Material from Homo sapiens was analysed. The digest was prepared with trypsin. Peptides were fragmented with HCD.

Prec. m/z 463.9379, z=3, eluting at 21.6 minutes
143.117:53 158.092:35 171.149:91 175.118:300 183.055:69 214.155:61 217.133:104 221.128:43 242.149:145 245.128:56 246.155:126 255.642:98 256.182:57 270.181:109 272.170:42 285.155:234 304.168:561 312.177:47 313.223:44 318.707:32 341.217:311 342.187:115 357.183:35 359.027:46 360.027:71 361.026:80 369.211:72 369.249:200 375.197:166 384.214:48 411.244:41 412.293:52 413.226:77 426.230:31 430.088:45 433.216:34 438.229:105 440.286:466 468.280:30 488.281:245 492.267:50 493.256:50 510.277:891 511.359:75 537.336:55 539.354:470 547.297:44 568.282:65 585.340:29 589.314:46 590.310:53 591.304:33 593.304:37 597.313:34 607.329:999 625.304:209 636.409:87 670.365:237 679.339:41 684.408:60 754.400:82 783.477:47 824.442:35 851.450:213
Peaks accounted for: 175.118 = y1 +R, 312.177 = y2 +H, 413.226 = y3 +T, 510.277 = y4 +P, 255.642 = y4^2, 607.329 = y5 +P, 304.168 = y5^2, 754.400 = y6 +F, 851.450 = y7 +P, 426.230 = y7^2, 369.249 = b3 +(+42.01)-VVK, 440.286 = b4 +A, 539.354 = b5 +V, 270.181 = b5^2, 636.409 = b6 +P, 318.707 = b6^2, 783.477 = b7 +F, 158.092 = y1-NH3, 492.267 = y4-H2O, 589.314 = y5-H2O, 412.293 = a4, 511.359 = a5, 217.133 = int PF-CO, 245.128 = int PF, 433.216 = int PPTH
Plausible peptides: {"(+42.01)-VVKAVPFPPTHR": 0.99}
Theoretical neutral mass: 1388.7929 Da; Intensity explained: 61%; Order not shown by the fragments: V1-K3